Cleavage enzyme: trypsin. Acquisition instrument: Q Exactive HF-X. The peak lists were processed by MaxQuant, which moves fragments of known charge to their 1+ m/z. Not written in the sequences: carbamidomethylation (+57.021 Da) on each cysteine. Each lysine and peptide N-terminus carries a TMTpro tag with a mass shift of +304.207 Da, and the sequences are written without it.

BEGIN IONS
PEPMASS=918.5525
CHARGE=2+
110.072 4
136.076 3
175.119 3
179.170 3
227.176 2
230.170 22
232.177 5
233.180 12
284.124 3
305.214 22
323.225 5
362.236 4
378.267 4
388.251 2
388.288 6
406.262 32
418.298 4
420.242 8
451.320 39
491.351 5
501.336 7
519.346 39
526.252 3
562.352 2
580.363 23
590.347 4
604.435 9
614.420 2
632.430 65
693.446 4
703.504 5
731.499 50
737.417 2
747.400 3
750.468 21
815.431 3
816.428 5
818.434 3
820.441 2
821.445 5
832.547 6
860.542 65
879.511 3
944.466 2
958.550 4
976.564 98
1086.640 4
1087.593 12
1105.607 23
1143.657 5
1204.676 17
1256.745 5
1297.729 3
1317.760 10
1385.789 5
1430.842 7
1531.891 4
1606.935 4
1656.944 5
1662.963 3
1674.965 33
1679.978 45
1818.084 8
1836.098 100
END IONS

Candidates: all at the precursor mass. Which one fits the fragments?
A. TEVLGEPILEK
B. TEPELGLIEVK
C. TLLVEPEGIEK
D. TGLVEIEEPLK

C fits best. Matching the b and y ions to the spectrum gives 8 for A, 4 for B, 19 for C and 4 for D.

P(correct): 0.99
Peak identities:
int(LL): 227.176
int(PEG): 284.124
whole tag: 305.214
a1: 378.267
b1: 406.262
y1: 451.320
a2: 491.351
b2-18: 501.336
b2: 519.346
int(PEGIE): 526.252
y2-18: 562.352
y2: 580.363
a3: 604.435
b3-18: 614.420
b3: 632.430
y3: 693.446
a4: 703.504
b4: 731.499
y4: 750.468
a5: 832.547
b5: 860.542
y5: 879.511
y6-18: 958.550
y6: 976.564
b7: 1086.640
y7-18: 1087.593
y7: 1105.607
b8: 1143.657
y8: 1204.676
b9: 1256.745
y9: 1317.760
b10: 1385.789
y10: 1430.842
precursor: 1836.098